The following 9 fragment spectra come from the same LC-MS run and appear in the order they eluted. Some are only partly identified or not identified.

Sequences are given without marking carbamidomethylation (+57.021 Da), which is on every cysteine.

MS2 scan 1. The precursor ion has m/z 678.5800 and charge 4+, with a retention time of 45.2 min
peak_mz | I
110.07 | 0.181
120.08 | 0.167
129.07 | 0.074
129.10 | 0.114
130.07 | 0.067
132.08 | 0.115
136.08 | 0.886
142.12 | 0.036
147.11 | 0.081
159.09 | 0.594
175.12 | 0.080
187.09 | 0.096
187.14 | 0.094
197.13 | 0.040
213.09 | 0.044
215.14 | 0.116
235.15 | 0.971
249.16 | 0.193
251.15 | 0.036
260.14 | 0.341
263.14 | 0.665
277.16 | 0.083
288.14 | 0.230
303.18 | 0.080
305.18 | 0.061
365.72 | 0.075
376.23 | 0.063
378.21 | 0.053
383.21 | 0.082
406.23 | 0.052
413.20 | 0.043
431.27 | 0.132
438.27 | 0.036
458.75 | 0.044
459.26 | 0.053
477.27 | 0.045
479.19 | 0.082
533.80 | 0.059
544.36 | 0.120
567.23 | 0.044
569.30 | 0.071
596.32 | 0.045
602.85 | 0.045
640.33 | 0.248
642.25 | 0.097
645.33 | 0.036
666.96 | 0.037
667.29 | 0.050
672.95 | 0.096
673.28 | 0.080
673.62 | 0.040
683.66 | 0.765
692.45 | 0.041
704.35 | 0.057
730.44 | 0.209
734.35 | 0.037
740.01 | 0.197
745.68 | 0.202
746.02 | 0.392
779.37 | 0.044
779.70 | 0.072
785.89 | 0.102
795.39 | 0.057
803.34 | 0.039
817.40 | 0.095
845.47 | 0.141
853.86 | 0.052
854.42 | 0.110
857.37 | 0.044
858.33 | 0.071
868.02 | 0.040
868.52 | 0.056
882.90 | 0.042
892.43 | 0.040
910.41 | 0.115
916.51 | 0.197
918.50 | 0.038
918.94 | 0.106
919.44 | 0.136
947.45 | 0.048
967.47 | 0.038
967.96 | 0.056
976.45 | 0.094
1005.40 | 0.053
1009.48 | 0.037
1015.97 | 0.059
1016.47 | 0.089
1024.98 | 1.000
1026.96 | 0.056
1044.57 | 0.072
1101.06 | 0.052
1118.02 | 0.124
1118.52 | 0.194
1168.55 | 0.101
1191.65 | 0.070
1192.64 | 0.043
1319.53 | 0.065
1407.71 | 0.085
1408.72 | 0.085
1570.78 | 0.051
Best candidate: VYITWPDEHYSEFQADWLKKR 90%
Peak annotations:
110.07  H immonium
120.08  F immonium
136.08  Y immonium
159.09  W immonium
175.12  y1
235.15  a2
263.14  b2
376.23  b3
459.26  b4-H2O
477.27  b4
596.32  y9(2+)
645.33  b5-H2O
683.66  y16(3+)
704.35  y11(2+)
745.68  y17(3+)
746.02  y17(3+) M+1
779.37  y18(3+)
779.70  y18(3+) M+1
785.89  y12(2+)
854.42  y13(2+)
910.41  y14-NH3(2+)
916.51  y7
918.94  y14(2+)
919.44  y14(2+) M+1
967.47  y15-H2O(2+)
967.96  y15-NH3(2+)
976.45  y15(2+)
1015.97  y16-H2O(2+)
1016.47  y16-NH3(2+)
1024.98  y16(2+)
1044.57  y8
1118.02  y17(2+)
1118.52  y17(2+) M+1
1168.55  y18(2+)
1191.65  y9
1407.71  y11
1408.72  y11 M+1
1570.78  y12

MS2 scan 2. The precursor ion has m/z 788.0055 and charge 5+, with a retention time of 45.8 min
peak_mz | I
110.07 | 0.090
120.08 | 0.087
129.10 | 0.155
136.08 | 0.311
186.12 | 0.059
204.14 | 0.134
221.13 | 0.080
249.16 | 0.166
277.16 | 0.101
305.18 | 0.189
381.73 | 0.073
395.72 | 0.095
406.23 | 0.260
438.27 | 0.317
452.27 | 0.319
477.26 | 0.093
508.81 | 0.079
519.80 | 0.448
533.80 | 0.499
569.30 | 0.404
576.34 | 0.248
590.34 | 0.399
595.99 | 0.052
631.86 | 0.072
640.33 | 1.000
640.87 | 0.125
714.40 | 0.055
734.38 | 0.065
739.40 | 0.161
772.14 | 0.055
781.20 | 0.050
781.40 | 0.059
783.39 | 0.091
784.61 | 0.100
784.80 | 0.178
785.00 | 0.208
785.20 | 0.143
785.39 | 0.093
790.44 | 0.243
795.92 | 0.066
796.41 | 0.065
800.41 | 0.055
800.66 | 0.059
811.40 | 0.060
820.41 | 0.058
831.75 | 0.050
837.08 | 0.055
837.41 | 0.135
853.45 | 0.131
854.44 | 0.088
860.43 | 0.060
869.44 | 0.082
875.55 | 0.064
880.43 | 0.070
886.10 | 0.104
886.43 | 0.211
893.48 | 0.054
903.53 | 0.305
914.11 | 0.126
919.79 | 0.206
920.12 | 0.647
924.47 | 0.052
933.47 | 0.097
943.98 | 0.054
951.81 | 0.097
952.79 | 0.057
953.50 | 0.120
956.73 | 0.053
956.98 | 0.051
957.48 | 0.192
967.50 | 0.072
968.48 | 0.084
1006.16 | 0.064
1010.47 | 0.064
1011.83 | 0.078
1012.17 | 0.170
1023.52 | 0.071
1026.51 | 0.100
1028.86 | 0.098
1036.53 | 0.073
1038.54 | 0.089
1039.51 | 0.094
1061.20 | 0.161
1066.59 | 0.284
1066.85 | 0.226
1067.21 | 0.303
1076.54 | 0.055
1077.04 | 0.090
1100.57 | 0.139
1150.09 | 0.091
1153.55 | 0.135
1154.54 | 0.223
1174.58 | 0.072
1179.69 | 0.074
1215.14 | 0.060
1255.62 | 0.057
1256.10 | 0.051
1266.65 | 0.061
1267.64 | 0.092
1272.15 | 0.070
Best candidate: LGKRMGFLYLTFYGHTWQVQDKIDANNVAYTTGK 99%
Peak annotations:
110.07  H immonium
120.08  F immonium
129.10  y1-H2O
136.08  Y immonium
186.12  y2-H2O
204.14  y2
249.16  LY-CO internal
277.16  LY internal
305.18  y3
395.72  b7(2+)
406.23  y4
452.27  b8(2+)
533.80  b9(2+)
569.30  y5
590.34  b10(2+)
631.86  b11-H2O(2+)
640.33  y6
640.87  b11(2+)
714.40  b12(2+)
739.40  y7
784.61  p-NH3(5+)
784.80  p-NH3(5+) M+1
785.00  p-NH3(5+) M+2
785.20  p-NH3(5+) M+3
790.44  b7
837.08  y22(3+)
837.41  y22(3+) M+1
853.45  y8
886.10  y23(3+)
886.43  y23(3+) M+1
903.53  b8
924.47  y17-NH3(2+)
957.48  y25(3+)
1011.83  y26(3+)
1012.17  y26(3+) M+1
1036.53  b17(2+)
1066.59  b9
1076.54  y19(2+)
1077.04  y19(2+) M+1
1100.57  b18(2+)
1150.09  b19(2+)
1153.55  y11

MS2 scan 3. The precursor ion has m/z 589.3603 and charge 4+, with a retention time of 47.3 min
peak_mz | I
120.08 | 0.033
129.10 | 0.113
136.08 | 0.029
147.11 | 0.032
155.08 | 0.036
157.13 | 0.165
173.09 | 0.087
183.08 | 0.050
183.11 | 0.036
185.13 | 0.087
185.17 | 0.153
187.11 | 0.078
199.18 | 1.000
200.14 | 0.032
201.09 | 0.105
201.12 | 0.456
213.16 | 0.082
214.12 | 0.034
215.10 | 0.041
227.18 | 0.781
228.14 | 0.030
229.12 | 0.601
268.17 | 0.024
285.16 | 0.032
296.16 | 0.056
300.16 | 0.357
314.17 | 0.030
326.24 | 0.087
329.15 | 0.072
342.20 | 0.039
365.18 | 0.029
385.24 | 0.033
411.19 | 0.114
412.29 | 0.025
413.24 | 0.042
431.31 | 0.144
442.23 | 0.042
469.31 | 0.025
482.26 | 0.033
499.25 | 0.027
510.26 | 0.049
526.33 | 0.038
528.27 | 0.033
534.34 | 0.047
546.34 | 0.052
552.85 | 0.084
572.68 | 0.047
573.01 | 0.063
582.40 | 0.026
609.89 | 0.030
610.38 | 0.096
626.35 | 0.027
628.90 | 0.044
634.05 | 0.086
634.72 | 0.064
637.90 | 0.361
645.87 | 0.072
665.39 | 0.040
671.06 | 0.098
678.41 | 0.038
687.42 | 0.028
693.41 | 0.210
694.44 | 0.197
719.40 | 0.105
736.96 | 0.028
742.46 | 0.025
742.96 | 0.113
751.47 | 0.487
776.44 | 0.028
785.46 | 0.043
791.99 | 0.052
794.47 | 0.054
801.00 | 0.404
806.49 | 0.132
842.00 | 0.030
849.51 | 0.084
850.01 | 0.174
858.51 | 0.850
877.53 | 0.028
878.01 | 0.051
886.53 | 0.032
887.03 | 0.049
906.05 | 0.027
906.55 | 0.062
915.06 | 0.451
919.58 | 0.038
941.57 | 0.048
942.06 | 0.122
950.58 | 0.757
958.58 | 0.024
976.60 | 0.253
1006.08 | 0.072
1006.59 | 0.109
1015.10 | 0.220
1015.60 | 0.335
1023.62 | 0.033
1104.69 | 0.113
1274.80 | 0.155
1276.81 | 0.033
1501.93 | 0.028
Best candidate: LLVEALDVNIGIKGLIFDRKK 99%
Peak annotations:
120.08  F immonium
129.10  y1-H2O
147.11  y1
157.13  AL-CO internal
173.09  EA-CO internal
183.08  EA-H2O internal
185.13  AL internal
185.17  LV-CO internal
187.11  DV-CO internal
199.18  a2
200.14  NI-CO internal
201.09  EA internal
201.12  VE-CO internal
213.16  LV internal
214.12  VN internal
215.10  DV internal
227.18  b2
228.14  NI internal
229.12  VE internal
285.16  NIG internal
296.16  EAL-H2O internal
300.16  VEA internal
314.17  EAL internal
326.24  b3
329.15  DVN internal
342.20  LVE internal
412.29  IGIK internal
413.24  LVEA internal
431.31  y3
442.23  LDVN internal
526.33  b5
534.34  y14(3+)
546.34  y4
552.85  y9(2+)
572.68  y15(3+)
573.01  y15(3+) M+1
610.38  y16(3+)
628.90  y11-H2O(2+)
634.05  y17(3+)
637.90  y11(2+)
693.41  y5
694.44  y12(2+)
742.46  y13-H2O(2+)
742.96  y13-NH3(2+)
751.47  y13(2+)
791.99  y14-H2O(2+)
801.00  y14(2+)
806.49  y6
849.51  y15-H2O(2+)
850.01  y15-NH3(2+)
858.51  y15(2+)
906.05  y16-H2O(2+)
915.06  y16(2+)
919.58  y7
941.57  y17-H2O(2+)
942.06  y17-NH3(2+)
950.58  y17(2+)
958.58  y8-H2O
976.60  y8
1006.59  y18-NH3(2+)
1015.10  y18(2+)
1015.60  y18(2+) M+1
1104.69  y9
1274.80  y11
1501.93  y13

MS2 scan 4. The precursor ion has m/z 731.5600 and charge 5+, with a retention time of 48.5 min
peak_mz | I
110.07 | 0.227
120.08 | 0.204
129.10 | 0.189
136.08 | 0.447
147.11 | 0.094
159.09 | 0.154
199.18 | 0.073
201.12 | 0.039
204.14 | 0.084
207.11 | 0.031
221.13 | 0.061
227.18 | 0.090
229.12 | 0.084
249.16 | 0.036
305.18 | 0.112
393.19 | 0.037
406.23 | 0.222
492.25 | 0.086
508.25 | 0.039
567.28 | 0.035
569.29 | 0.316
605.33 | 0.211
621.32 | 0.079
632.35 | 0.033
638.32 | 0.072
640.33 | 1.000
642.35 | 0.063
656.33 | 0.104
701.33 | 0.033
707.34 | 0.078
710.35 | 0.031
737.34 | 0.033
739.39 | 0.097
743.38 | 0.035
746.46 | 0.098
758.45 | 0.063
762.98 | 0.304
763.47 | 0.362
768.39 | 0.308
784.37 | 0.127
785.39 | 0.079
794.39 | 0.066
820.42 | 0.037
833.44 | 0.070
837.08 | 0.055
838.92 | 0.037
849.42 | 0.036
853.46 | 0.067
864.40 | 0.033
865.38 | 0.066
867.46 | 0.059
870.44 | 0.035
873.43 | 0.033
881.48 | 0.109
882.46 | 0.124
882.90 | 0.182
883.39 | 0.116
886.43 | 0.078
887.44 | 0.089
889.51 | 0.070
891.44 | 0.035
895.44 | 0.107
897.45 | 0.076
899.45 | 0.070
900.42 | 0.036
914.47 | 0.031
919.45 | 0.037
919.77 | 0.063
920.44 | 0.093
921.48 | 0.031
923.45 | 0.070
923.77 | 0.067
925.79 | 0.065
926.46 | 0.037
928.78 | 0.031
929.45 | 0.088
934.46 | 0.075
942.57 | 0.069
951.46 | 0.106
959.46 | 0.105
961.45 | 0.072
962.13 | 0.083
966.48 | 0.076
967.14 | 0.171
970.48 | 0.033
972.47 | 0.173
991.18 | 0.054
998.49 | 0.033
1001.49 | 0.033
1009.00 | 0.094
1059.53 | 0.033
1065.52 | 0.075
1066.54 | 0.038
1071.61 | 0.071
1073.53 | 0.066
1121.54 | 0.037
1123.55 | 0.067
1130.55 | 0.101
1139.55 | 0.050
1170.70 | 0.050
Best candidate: RMGFLYLTFYGHTW[+15.9949]QVQDKIDANNVAYTTGK 60%; RM[+15.9949]GFLYLTFYGHTWQVQDKIDANNVAYTTGK 30%
Peak annotations (top candidate):
110.07  H immonium
120.08  F immonium
129.10  y1-H2O
136.08  Y immonium
147.11  y1
159.09  W immonium
201.12  ID-CO internal
204.14  y2
229.12  ID internal
305.18  y3
406.23  y4
569.29  y5
605.33  b5
638.32  b10-NH3(2+)
640.33  y6
739.39  y7
768.39  b6
785.39  b13-H2O(2+)
794.39  b13(2+)
853.46  y8
881.48  b7
886.43  b14-H2O(2+)
891.44  y23(3+)
895.44  b14(2+)
934.46  b23(3+)
959.46  b15(2+)
972.47  b24(3+)
1009.00  b16(2+)
1121.54  b18-H2O(2+)
1130.55  b18(2+)

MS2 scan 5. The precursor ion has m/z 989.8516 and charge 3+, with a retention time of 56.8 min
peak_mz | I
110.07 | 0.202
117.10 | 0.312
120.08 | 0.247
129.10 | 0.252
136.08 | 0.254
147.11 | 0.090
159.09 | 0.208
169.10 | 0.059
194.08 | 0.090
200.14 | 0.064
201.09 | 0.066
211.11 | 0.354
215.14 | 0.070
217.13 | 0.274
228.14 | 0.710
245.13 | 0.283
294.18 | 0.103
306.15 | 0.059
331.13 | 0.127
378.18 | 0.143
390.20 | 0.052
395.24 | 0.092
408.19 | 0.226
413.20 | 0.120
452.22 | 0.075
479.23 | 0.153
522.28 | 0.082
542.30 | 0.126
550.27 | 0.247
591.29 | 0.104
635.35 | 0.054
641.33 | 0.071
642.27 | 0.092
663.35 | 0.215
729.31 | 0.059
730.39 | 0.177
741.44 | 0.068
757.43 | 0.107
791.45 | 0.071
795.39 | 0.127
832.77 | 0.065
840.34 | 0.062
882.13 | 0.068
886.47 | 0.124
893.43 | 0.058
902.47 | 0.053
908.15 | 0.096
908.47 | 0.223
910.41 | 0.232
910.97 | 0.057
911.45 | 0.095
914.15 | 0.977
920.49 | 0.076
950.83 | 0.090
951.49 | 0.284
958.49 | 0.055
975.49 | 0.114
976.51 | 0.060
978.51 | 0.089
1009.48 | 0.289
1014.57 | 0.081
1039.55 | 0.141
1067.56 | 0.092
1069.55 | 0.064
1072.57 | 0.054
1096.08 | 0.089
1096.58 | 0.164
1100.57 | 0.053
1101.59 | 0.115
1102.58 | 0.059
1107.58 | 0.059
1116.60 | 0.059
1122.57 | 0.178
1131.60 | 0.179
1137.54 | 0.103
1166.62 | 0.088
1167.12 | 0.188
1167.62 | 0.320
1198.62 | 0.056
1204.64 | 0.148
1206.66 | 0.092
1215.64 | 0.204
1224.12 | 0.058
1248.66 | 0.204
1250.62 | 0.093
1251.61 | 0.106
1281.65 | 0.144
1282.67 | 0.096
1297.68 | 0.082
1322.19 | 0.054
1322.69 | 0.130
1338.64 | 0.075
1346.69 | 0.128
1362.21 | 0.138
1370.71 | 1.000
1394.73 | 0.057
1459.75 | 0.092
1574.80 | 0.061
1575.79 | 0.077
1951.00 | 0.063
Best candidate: VQPFYAALKEFVDLMNSKESKFTFK 99%
Peak annotations:
120.08  F immonium
129.10  y1-H2O
136.08  Y immonium
147.11  y1
200.14  a2
211.11  b2-NH3
228.14  b2
294.18  y2
306.15  YAA internal
395.24  y3
408.19  PFY internal
479.23  PFYA internal
542.30  y4
550.27  PFYAA internal
663.35  PFYAAL internal
730.39  y12(2+)
757.43  y6
886.47  y7
910.97  y15(2+)
914.15  y23(3+)
975.49  y16(2+)
1014.57  y8
1039.55  y17(2+)
1096.08  y18(2+)
1096.58  y18(2+) M+1
1101.59  y9
1131.60  y19(2+)
1167.12  y20(2+)
1167.62  y20(2+) M+1
1198.62  y10-NH3
1204.64  b21-H2O(2+)
1215.64  y10
1248.66  y21(2+)
1322.19  y22(2+)
1322.69  y22(2+) M+1
1346.69  y11
1362.21  y23-NH3(2+)
1370.71  y23(2+)
1459.75  y12
1574.80  y13
1575.79  y13 M+1

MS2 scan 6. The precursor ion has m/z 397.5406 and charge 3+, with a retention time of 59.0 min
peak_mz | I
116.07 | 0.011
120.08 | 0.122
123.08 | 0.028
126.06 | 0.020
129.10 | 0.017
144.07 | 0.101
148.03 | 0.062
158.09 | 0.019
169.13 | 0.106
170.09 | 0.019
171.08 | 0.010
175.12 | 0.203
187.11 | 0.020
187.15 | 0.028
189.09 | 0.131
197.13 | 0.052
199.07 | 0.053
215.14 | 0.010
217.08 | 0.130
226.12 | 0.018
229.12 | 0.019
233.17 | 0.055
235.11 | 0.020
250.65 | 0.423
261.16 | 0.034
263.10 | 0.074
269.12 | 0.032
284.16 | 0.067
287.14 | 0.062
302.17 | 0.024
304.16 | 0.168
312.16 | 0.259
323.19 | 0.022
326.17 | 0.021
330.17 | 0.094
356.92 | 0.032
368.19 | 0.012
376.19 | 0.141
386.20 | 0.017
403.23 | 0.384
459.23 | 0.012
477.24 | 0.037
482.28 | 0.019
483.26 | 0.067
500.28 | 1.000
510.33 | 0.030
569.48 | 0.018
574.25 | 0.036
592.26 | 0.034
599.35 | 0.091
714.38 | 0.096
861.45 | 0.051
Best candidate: DTIFDVPVER 99%
Peak annotations:
120.08  F immonium
158.09  y1-NH3
169.13  VP-CO internal
175.12  y1
187.15  TI-CO internal
189.09  a2
197.13  VP internal
199.07  b2-H2O
215.14  TI internal
217.08  b2
229.12  VE internal
233.17  IF-CO internal
235.11  FD-CO internal
250.65  y4(2+)
261.16  IF internal
263.10  FD internal
287.14  y2-NH3
302.17  a3
304.16  y2
312.16  b3-H2O
326.17  PVE internal
330.17  b3
376.19  IFD internal
386.20  y3-NH3
403.23  y3
459.23  b4-H2O
477.24  b4
482.28  y4-H2O
483.26  y4-NH3
500.28  y4
574.25  b5-H2O
592.26  b5
599.35  y5
714.38  y6
861.45  y7

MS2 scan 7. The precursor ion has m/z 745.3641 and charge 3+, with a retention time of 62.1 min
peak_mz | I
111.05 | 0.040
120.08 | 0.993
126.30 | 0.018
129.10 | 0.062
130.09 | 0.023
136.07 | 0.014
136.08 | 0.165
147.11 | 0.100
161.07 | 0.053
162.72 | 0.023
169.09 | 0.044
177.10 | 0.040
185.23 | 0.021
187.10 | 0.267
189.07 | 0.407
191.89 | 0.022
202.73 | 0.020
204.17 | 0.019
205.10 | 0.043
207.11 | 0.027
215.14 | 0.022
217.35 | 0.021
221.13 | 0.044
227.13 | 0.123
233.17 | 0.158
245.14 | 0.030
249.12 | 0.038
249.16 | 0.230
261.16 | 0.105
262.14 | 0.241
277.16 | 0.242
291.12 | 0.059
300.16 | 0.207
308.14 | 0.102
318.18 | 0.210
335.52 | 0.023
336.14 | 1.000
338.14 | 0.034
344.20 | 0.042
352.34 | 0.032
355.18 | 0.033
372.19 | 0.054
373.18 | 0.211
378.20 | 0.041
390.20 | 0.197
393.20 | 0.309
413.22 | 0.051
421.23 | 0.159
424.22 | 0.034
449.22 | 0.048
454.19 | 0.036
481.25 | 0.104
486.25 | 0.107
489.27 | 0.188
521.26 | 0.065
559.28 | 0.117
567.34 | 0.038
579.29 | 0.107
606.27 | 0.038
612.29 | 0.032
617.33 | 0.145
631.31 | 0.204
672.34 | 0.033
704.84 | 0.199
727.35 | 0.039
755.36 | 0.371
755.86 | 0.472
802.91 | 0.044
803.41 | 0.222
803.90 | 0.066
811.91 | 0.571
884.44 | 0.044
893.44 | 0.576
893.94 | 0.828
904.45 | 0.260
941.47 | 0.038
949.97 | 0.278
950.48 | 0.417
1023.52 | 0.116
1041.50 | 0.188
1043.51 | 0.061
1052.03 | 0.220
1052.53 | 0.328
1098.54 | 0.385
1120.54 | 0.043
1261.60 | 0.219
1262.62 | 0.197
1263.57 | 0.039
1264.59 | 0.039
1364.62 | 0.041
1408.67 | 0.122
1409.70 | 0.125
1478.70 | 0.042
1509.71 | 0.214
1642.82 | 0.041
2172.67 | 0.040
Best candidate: MGFLYLTFYGHTWQVQDK 99%
Peak annotations:
120.08  F immonium
129.10  y1-H2O
130.09  y1-NH3
136.08  Y immonium
147.11  y1
161.07  a2
177.10  GF-CO internal
189.07  b2
205.10  GF internal
215.14  LT internal
221.13  TF-CO internal
233.17  FL-CO internal
245.14  y4(2+)
249.12  TF internal
249.16  LY-CO internal
261.16  FL internal
262.14  y2
277.16  LY internal
300.16  y5-H2O(2+)
308.14  a3
318.18  GFL internal
336.14  b3
372.19  y3-H2O
378.20  YLT internal
390.20  y3
393.20  y6-H2O(2+)
421.23  a4
424.22  FLY internal
449.22  b4
481.25  GFLY internal
489.27  y4
521.26  y8(2+)
612.29  b5
617.33  y5
631.31  y10(2+)
704.84  y11(2+)
755.36  y12(2+)
755.86  y12(2+) M+1
802.91  y13-H2O(2+)
803.41  y6
811.91  y13(2+)
884.44  y14-H2O(2+)
893.44  y14(2+)
893.94  y14(2+) M+1
904.45  y7
941.47  y15-NH3(2+)
949.97  y15(2+)
950.48  y15(2+) M+1
1023.52  y16(2+)
1041.50  y8
1043.51  y17-NH3(2+)
1052.03  y17(2+)
1052.53  y17(2+) M+1
1098.54  y9
1261.60  y10
1408.67  y11
1509.71  y12

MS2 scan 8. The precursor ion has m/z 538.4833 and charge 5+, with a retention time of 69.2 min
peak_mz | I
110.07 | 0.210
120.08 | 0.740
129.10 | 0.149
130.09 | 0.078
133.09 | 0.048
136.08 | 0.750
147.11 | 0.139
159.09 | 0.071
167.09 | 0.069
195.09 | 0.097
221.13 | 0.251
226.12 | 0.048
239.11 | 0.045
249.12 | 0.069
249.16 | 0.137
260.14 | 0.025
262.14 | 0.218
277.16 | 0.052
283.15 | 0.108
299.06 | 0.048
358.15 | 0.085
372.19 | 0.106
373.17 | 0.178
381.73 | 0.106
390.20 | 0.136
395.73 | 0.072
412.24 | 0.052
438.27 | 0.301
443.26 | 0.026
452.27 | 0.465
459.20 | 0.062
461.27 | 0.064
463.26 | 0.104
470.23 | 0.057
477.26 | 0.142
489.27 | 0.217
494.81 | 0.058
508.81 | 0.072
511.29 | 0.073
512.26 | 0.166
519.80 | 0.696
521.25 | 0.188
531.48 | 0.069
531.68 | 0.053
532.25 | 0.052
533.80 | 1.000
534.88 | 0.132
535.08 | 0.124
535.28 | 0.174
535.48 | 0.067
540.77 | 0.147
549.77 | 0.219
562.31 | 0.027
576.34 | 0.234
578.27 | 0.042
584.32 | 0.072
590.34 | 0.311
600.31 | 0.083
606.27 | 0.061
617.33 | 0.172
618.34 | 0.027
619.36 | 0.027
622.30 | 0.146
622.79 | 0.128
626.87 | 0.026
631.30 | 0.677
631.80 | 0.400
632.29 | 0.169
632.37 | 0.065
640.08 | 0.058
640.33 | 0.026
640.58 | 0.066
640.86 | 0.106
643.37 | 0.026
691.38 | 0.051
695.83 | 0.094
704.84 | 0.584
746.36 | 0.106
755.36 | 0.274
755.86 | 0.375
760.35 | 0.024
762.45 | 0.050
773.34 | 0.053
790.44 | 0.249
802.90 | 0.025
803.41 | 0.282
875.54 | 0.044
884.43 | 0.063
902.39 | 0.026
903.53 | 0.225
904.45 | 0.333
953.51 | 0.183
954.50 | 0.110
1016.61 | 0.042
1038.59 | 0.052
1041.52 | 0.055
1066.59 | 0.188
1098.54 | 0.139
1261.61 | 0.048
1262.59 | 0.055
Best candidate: LGKRMGFLYLTFYGHTWQVQDK 99%
Peak annotations:
110.07  H immonium
120.08  F immonium
129.10  y1-H2O
130.09  y1-NH3
136.08  Y immonium
147.11  y1
159.09  W immonium
167.09  GH-CO internal
195.09  GH internal
221.13  TF-CO internal
239.11  HT internal
249.12  TF internal
249.16  LY-CO internal
262.14  y2
277.16  LY internal
358.15  YGH internal
372.19  y3-H2O
373.17  y3-NH3
390.20  y3
395.73  b7(2+)
443.26  b8-H2O(2+)
452.27  b8(2+)
459.20  YGHT internal
470.23  y11(3+)
489.27  y4
512.26  y8-H2O(2+)
533.80  b9(2+)
534.88  p-H2O(5+)
535.08  p-NH3(5+)
535.28  p-NH3(5+) M+1
540.77  y9-H2O(2+)
549.77  y9(2+)
590.34  b10(2+)
600.31  y5-NH3
617.33  y5
622.30  y10-H2O(2+)
622.79  y10-NH3(2+)
631.30  y10(2+)
640.86  b11(2+)
643.37  b6
695.83  y11-H2O(2+)
704.84  y11(2+)
746.36  y12-H2O(2+)
755.36  y12(2+)
755.86  y12(2+) M+1
762.45  a7
790.44  b7
802.90  y13-H2O(2+)
803.41  y6
884.43  y14-H2O(2+)
903.53  b8
1038.59  a9
1041.52  y8
1066.59  b9
1098.54  y9

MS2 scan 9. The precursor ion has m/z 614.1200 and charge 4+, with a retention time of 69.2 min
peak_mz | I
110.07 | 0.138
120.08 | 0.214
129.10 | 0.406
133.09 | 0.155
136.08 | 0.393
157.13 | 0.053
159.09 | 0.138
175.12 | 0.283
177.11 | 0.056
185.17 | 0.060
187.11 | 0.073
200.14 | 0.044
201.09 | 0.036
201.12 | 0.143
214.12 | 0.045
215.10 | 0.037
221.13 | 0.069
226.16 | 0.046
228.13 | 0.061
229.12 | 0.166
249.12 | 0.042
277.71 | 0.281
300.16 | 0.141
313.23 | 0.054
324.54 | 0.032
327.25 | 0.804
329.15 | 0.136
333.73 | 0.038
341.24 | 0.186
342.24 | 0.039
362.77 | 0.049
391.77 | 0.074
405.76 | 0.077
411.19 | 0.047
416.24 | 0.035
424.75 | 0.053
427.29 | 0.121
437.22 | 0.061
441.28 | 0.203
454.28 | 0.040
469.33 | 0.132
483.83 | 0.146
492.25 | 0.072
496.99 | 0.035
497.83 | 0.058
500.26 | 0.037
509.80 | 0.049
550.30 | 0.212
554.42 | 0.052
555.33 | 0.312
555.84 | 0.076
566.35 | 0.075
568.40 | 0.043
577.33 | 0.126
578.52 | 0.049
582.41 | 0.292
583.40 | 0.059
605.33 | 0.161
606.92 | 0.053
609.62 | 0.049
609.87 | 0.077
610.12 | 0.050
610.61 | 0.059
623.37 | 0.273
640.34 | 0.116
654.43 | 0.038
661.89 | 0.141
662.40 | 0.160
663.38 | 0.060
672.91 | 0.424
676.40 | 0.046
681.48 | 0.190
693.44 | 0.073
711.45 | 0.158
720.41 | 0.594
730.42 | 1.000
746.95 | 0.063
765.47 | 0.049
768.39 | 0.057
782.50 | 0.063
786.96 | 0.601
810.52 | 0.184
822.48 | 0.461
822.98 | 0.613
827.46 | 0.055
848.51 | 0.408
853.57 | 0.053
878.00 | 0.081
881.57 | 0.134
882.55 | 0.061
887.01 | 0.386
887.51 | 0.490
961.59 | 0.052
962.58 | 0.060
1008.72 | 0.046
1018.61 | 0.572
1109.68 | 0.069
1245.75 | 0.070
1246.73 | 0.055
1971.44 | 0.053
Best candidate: ARKLLVEALDVNIGIKGLIFDR 99%
Peak annotations:
120.08  F immonium
175.12  y1
187.11  DV-CO internal
200.14  NI-CO internal
201.09  EA internal
201.12  VE-CO internal
214.12  VN internal
215.10  DV internal
226.16  b4-H2O(2+)
228.13  NI internal
229.12  VE internal
300.16  VEA internal
329.15  DVN internal
341.24  b6(2+)
405.76  b7(2+)
416.24  y7-NH3(2+)
424.75  y7(2+)
437.22  y3
441.28  b8(2+)
469.33  b4
497.83  b9(2+)
509.80  y9(2+)
550.30  y4
554.42  a5
555.33  b10(2+)
566.35  y10(2+)
582.41  b5
609.62  p-H2O(4+)
609.87  p-NH3(4+)
610.12  p-NH3(4+) M+1
623.37  y11(2+)
661.89  b12(2+)
662.40  y18(3+)
663.38  y5
672.91  y12(2+)
681.48  b6
720.41  y6
730.42  y13(2+)
746.95  b14(2+)
786.96  y14(2+)
810.52  b7
822.48  y15(2+)
822.98  y15(2+) M+1
848.51  y7
853.57  a8
878.00  y16-H2O(2+)
881.57  b8
887.01  y16(2+)
887.51  y16(2+) M+1
961.59  y8
962.58  y8 M+1
1018.61  y9
1109.68  b10
1245.75  y11

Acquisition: The material is from Homo sapiens. enzyme=trypsin. Frag. method: HCD.